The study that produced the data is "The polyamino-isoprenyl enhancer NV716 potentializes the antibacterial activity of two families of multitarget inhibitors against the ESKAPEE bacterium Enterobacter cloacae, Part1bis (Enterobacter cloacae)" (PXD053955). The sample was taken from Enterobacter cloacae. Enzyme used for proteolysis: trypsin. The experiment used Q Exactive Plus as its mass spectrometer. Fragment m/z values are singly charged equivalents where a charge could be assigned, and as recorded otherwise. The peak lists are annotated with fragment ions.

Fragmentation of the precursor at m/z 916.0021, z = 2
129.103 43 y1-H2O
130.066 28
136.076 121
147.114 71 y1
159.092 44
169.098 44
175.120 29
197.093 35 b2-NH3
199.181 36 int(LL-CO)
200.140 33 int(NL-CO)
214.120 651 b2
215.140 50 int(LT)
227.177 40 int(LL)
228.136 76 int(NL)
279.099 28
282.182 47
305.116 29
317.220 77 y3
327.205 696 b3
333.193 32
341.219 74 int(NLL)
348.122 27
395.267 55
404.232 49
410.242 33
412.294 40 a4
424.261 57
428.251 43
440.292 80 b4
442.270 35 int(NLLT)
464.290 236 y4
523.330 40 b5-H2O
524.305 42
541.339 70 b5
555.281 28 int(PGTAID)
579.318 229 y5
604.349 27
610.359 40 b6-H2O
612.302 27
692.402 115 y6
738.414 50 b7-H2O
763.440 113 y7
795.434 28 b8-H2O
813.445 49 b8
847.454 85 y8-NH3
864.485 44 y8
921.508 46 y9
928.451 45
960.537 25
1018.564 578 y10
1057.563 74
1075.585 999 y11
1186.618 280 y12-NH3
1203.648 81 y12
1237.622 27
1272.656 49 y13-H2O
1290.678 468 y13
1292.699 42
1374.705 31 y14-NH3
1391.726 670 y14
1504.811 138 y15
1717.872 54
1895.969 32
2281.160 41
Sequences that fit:
- VNLLTSQGPGTAIDFGLK, probability 99%
Modifications: none; Elemental formula: C82H135N21O26; Precursor mass error: +0.5 ppm; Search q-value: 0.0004; Measured neutral mass: 1829.990 Da; Order not fixed by the main ion series: V1-N2, G16-L17